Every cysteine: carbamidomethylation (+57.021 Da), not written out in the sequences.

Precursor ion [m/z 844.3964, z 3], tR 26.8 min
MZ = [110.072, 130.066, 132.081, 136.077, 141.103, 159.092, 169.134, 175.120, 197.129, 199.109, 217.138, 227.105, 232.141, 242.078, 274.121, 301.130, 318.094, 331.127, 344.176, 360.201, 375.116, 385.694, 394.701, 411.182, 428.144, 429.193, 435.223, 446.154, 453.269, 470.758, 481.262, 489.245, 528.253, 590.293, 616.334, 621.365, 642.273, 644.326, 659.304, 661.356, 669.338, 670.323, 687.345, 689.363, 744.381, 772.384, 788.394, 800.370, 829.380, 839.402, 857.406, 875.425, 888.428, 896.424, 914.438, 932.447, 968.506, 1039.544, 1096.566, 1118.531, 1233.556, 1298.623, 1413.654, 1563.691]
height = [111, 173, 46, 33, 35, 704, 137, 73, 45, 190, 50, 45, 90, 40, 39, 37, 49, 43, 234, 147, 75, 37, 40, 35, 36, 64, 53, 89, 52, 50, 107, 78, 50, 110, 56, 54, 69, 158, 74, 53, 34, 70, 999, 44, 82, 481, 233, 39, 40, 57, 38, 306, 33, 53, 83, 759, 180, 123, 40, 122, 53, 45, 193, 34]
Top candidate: LMVHYQPVAGSDDWGSTPTEQGR
Confidence in the match: very strong, 99%
Alternative assignments: none in contention
PTMs: none | Formula: C109H163N31O37S | Precursor error: +5.0 ppm | Share of listed intensity explained: 84% | Backbone bonds with an ion: 18 of 22 | Protein match: Triacylglycerol hydrolase DDHD2 (DDHD2, O94830) | Order taken from the database: L1-H4, S11-D12
Peak labels: 175.120 [y(1)], 232.141 [y(2)], 360.201 [y(3)], 489.245 [y(4)], 590.293 [y(5)], 687.345 [y(6)], 344.176 [y(6)(2+)], 788.394 [y(7)], 394.701 [y(7)(2+)], 875.425 [y(8)], 932.447 [y(9)], 1118.531 [y(10)], 1233.556 [y(11)], 481.262 [b(4)], 644.326 [b(5)], 772.384 [b(6)], 435.223 [b(7)(2+)], 968.506 [b(8)], 1039.544 [b(9)], 1096.566 [b(10)], 1298.623 [b(12)], 1413.654 [b(13)], 800.370 [b(14)(2+)], 669.338 [y(6)-H2O], 670.323 [y(6)-NH3], 385.694 [y(7)-H2O(2+)], 914.438 [y(9)-H2O], 217.138 [a(2)], 453.269 [a(4)], 616.334 [a(5)], 169.134 [int PV-CO], 197.129 [int PV], 199.109 [int TP], 301.130 [int HY], 318.094 [int SDD], 331.127 [int AGSD], 375.116 [int GSDD], 429.193 [int HYQ], 110.072 [immonium H], 136.077 [immonium Y], 159.092 [immonium W]

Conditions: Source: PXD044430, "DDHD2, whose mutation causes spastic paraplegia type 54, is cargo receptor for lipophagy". Taxon: Homo sapiens. The sample: strain: 293T; material: cell lysate; genotype: FLAG-DDHD2 overexpression; treatment: oleic acid; extract: anti-FLAG immunoprecipitation. Digestion enzyme: trypsin. The peptide ions were fragmented by HCD; the mass spectrometer was Orbitrap Fusion Lumos.